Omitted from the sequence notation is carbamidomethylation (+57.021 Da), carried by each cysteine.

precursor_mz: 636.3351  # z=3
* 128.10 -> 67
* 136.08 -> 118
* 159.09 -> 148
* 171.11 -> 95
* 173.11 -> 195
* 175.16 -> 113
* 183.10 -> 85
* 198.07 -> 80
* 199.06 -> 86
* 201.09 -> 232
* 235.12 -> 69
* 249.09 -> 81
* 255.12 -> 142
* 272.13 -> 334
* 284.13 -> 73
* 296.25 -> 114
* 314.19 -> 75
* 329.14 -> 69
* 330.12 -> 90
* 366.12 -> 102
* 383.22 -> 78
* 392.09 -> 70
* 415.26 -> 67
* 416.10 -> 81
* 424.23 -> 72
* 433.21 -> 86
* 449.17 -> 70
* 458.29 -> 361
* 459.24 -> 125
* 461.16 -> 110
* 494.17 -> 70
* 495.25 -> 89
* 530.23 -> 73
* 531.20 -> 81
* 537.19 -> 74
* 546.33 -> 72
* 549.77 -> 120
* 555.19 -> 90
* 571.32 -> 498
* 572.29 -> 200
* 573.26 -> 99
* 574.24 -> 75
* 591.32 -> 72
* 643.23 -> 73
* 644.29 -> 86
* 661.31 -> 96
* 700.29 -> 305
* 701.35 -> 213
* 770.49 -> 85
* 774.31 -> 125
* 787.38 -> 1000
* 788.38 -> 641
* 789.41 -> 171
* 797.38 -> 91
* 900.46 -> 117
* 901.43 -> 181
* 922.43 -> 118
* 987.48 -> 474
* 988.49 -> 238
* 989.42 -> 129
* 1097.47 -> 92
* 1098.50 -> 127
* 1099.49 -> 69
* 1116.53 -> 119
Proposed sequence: VTLYDSIQSLSEIWPR (99%)
Mods: none; Formula: C87H135N21O27; Calculated mass: 1905.9836 Da; Mass error: -0.1 ppm; Explained intensity: 63%; Organism: Trichodesmium erythraeum
Matched peaks:
imm(Y) 136.08
imm(W) 159.09
a2 173.11
y1 175.16
b2-H2O 183.10
b2 201.09
y2-NH3 255.12
y2 272.13
b3-H2O 296.25
b3 314.19
a4 449.17
y3 458.29
y8²⁺ 494.17
b9-H2O²⁺ 495.25
y4 571.32
y4 iso1 572.29
b6-H2O 661.31
y5 700.29
b7-H2O 774.31
y6 787.38
y6 iso1 788.38
y13²⁺ 797.38
y7 900.46
y8 987.48
y8 iso1 988.49
y9-NH3 1098.50
y9-NH3 iso1 1099.49

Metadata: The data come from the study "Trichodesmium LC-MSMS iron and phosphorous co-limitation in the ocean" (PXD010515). The specimen is from Trichodesmium erythraeum IMS101. Conditions of this sample: strain: IMS101. The enzyme used for digestion was trypsin. Instrument = Orbitrap Fusion. Fragment masses are of low resolution, good to about 0.5 m/z.